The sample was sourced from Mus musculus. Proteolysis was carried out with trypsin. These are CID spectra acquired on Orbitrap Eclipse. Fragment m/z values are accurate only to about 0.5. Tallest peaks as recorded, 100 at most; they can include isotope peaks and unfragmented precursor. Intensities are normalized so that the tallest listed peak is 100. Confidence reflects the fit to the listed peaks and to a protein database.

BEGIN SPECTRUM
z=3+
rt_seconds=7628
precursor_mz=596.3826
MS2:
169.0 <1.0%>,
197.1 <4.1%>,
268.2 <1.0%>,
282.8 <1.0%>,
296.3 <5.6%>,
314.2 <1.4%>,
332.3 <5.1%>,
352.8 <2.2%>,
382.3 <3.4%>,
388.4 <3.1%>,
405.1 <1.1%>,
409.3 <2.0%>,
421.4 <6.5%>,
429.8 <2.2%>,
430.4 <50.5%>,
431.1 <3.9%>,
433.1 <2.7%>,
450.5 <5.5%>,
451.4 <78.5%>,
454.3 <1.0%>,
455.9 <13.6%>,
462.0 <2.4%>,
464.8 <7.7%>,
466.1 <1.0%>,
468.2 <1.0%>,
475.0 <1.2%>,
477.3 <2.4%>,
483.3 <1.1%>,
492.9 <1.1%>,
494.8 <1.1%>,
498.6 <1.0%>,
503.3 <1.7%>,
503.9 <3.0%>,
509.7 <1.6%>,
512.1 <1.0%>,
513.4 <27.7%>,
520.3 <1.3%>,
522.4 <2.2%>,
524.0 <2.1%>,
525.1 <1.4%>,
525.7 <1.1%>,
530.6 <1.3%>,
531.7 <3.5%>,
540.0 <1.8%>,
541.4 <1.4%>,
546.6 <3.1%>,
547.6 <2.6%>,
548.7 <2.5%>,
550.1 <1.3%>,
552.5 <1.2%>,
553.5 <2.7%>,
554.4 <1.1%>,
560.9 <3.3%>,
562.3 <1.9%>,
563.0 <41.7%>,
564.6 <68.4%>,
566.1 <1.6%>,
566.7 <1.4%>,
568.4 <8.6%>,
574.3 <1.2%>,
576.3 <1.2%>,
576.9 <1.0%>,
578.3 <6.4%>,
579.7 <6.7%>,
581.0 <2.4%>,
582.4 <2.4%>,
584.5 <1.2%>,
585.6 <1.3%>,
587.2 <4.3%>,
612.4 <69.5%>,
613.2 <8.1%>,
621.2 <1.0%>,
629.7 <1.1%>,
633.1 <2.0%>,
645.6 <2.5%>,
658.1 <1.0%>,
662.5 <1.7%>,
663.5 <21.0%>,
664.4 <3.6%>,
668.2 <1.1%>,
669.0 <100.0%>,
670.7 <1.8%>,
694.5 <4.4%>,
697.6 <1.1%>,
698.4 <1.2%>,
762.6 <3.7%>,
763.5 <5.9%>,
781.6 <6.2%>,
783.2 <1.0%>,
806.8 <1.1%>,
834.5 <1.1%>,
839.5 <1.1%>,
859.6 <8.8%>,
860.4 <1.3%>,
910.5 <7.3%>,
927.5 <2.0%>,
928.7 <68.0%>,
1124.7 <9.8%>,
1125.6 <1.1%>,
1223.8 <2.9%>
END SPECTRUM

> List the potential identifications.
- (tmtpro)-LLYSFPVVIK(tmtpro), 99%

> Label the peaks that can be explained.
y1 at 451.4, y2 at 564.6, y3 at 663.5, y3^2+ at 332.3, y4 at 762.6, y5 at 859.6, y5^2+ at 430.4, y6^2+ at 503.9, b3 at 694.5, b4 at 781.6, b5 at 928.7, b5^2+ at 464.8, b7 at 1124.7, b7^2+ at 563.0, b8 at 1223.8, b8^2+ at 612.4, b9^2+ at 669.0, b4-18 at 763.5, b5-18^2+ at 455.9, b6^2+ or b2-18 at 513.4, y3 iso1 at 664.4, y5 iso1 at 860.4, b7 iso1 at 1125.6

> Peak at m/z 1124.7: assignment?
The signal at m/z 1124.7 is annotated b7: the first 7 residues (LLYSFPV), charge 1+.